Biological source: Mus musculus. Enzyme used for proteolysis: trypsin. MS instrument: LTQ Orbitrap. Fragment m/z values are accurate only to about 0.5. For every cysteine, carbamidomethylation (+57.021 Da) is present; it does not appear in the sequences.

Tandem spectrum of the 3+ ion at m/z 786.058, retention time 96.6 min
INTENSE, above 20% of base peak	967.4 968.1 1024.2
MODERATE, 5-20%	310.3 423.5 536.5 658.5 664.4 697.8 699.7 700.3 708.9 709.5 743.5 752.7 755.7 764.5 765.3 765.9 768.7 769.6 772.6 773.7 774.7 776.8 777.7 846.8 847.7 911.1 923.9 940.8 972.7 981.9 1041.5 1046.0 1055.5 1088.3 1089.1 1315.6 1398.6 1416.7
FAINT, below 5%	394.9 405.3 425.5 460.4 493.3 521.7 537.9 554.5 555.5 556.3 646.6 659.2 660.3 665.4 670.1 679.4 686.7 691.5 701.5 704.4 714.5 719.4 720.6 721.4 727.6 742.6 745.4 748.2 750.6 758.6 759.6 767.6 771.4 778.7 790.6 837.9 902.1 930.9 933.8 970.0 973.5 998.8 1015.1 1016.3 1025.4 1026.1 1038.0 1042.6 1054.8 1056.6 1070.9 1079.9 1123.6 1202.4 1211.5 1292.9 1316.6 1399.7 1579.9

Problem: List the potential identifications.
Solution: LVLPAAR[+6.0201]PSDGGEFQCVAGDER[+6.0201] (probable)

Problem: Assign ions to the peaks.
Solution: 310.3 y2, 423.5 b4, 425.5 y3, 536.5 y5-NH3, 699.7 a7, 708.9 b14(2+), 727.6 b7, 940.8 y8, 967.4 y18(2+), 1024.2 b20(2+)

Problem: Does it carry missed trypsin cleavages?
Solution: Zero.

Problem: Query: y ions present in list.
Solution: y2, y3, y8 and y18.

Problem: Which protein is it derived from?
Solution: Obscurin-like protein 1 (Obsl1, D3YYU8), residues 864 to 885 (other genes whose proteins hold it: 1).